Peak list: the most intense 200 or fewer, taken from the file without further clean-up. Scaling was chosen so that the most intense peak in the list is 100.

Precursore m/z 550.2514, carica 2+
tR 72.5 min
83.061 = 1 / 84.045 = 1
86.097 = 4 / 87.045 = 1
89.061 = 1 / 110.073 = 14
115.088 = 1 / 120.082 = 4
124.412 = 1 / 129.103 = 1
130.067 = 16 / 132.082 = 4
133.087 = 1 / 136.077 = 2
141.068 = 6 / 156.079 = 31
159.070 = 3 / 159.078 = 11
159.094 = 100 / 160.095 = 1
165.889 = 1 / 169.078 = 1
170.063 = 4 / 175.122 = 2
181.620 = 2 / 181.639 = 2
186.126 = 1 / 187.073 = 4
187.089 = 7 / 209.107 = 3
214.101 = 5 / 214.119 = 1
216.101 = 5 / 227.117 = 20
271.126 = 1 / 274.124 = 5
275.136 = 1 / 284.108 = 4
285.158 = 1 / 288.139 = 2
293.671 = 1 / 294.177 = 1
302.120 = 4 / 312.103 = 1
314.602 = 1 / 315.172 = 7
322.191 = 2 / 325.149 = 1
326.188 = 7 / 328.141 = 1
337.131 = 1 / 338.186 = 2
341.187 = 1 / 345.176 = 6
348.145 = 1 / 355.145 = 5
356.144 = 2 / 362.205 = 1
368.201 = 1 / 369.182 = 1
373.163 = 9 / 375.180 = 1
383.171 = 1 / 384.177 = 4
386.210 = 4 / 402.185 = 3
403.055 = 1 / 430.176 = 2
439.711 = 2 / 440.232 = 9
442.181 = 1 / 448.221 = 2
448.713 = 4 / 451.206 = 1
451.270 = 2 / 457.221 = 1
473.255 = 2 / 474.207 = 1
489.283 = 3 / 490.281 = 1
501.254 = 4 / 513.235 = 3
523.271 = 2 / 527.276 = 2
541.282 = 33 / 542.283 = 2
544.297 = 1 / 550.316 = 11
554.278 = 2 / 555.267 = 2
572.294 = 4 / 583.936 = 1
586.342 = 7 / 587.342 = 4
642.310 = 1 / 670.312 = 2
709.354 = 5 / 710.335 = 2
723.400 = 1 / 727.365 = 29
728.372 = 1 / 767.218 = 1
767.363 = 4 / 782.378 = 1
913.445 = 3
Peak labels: 156.079 y1 +H, 227.117 y2 +A, 326.188 y3 +V, 440.232 y4 +N, 541.282 y5 +T, 727.365 y6 +W, 913.445 y7 +W, 187.073 b2 +AD, 209.107 y2-H2O, 523.271 y5-H2O, 709.354 y6-H2O, 710.335 y6-NH3, 448.221 y7-H2O++, 448.713 y7-NH3++, 355.145 b3-H2O, 159.078 a2, 216.101 internal TN, 274.124 internal DW-CO, 285.158 internal NVA, 288.139 internal WT, 302.120 internal DW, 315.172 internal TNV, 386.210 internal TNVA, 402.185 internal WTN, 501.254 internal WTNV, 110.073 imm. H, 159.094 imm. W, 160.095 imm. W iso1, 542.283 y5 iso1, 728.372 y6 iso1
Peptide: ADWWTNVAH, probability 0.99
Error: -0.0 ppm | Explained intensity: 63% | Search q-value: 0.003 | Measured neutral mass: 1098.488 Da | Peptide ends: one end was not made by the enzyme

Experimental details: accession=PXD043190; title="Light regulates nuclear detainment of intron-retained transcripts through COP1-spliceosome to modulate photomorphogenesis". The origin of the sample is Arabidopsis thaliana. Recorded for this sample: genotype: DCS3 overexpression (HA tag); treatment: immunoprecipitation bait DCS3 (HA tag). Proteolytic enzyme: trypsin. Instrument = Orbitrap Fusion; fragmentation = HCD.